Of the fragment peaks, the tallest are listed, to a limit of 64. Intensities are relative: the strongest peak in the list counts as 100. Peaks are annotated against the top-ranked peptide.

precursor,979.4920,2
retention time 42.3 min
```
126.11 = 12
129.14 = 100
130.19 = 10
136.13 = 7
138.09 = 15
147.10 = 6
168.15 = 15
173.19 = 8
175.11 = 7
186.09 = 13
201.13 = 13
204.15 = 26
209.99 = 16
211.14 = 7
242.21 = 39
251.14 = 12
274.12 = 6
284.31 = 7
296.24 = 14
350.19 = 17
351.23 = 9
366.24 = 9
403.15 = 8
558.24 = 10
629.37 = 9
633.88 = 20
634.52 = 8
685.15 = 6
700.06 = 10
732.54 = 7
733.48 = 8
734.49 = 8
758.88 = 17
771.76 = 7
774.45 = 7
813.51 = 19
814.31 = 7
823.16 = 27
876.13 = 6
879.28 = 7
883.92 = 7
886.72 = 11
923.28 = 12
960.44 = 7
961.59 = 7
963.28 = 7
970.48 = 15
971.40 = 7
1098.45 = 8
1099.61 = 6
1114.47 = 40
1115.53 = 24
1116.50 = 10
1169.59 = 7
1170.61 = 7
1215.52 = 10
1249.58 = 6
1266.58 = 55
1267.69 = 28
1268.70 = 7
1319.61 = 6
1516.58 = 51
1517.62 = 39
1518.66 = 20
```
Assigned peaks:
  175.11 y1+ +R
  403.15 y3+ +NN
  774.45 y6+ +QGW
  960.44 y7+ +W
  1114.47 y9+ +PG
  558.24 y9++
  1215.52 y10+ +T
  1516.58 y13+ +PTC
  758.88 y13++
  823.16 y14++ +K
  879.28 y15++ +I
  201.13 b2+ +IS
  629.37 y5-NH3+
  296.24 b3-H2O+
  173.19 a2+
  923.28 y16++ or b9-H2O+
  970.48 prec-H2O++
  1115.53 y9+ isotope
  1517.62 y13+ isotope
Interpretation: ISIKPTCTPGWQGWNNR (0.99)
PTMs: none; Molecular formula: C87H132N26O24S; Theoretical neutral mass: 1956.9629 Da; Matched intensity: 34%; Cleavages seen: 9 of 16; Taxon: Homo sapiens

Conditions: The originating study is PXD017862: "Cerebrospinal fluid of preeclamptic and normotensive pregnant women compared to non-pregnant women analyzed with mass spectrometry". The specimen is from Homo sapiens. CSF (1 mL) taken before anesthetic administration, centrifuged within one hour, stored at -80 °C; label-free LC-MS/MS on an Orbitrap Fusion Lumos. Recorded for this sample: material: cerebrospinal fluid. Protein cleavage by trypsin. The spectra come from Orbitrap Fusion Lumos, and fragmentation was by HCD. MS2 resolution: low (0.5 m/z tolerance).